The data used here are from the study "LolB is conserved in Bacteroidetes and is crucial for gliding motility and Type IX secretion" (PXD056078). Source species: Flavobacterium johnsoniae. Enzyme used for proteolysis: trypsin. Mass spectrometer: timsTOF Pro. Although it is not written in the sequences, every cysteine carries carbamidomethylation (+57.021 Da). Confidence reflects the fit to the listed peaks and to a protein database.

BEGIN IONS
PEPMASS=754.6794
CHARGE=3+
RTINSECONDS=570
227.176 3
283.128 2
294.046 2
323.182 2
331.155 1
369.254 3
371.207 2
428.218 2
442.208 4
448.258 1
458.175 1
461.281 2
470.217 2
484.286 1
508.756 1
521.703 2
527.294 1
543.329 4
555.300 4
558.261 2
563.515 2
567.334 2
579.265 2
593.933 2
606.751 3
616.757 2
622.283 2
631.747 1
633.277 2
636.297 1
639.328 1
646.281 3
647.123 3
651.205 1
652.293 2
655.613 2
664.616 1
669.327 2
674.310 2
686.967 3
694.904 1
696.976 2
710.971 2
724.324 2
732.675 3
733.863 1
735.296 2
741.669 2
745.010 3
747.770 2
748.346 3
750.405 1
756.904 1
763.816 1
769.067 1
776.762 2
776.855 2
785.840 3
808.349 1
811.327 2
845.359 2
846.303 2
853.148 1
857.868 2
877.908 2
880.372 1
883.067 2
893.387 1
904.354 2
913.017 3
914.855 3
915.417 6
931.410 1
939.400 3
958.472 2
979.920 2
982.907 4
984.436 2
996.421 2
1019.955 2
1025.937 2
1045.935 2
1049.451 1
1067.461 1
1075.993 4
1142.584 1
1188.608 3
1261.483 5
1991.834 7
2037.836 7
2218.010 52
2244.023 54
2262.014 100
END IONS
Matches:
1. ILAADAHGAHGTAHGESAEASHK with an aluminium ion in place of three protons (+23.958 Da) (unlocalised) - 0.40
Observed mass: 2261.016 Da
Ions assigned: 227.176 = b2+, 369.254 = b4+, 371.207 = y3+, 579.265 = b6+, 655.613 = y20+++, 674.310 = b14++, 877.908 = y18++, 915.417 = y9+, 982.907 = y20++, 1049.451 = b22-H2O++, 2262.014 = prec+